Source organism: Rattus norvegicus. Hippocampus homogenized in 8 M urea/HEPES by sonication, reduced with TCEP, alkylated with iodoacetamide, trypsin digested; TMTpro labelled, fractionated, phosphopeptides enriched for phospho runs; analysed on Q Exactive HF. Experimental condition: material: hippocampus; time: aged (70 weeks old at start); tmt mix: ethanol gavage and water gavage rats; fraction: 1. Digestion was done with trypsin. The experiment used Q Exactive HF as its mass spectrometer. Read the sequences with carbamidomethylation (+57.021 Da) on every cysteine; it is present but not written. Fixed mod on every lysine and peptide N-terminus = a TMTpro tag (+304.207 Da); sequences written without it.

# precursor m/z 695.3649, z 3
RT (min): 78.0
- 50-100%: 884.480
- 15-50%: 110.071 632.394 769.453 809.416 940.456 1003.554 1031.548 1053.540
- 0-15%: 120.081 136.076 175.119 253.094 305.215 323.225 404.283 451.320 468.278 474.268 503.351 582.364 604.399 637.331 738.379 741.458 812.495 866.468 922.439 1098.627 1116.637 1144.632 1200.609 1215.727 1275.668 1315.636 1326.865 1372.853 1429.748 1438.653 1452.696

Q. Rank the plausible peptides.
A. VVEHDFIMATYLADR
Estimated probability: 0.99
Not ruled out: -

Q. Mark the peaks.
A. {"884.48": "b5", "940.46": "y8", "632.39": "b3", "110.07": "Imm-H", "1031.55": "b6", "809.42": "y7", "769.45": "b4", "1053.54": "y9", "1003.55": "a6", "175.12": "y1", "1200.61": "y10", "738.38": "y6", "503.35": "b2", "1315.64": "y11", "404.28": "b1", "1144.63": "b7", "253.09": "int(HD)", "1116.64": "a7", "120.08": "Imm-F", "637.33": "y5", "1452.70": "y12", "604.40": "a3", "866.47": "b5-H2O", "136.08": "Imm-Y", "305.22": "tag ion", "474.27": "y4", "1275.67": "b8", "741.46": "a4", "1429.75": "b10-H2O", "922.44": "y8-H2O"}

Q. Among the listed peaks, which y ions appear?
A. y1, y4, y5, y6, y7, y8, y9, y10, y11 and y12.

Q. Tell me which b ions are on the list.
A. b1, b2, b3, b4, b5, b6, b7 and b8.

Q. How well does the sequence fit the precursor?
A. The mass error is -0.2 ppm, as the calculated m/z is 695.3650.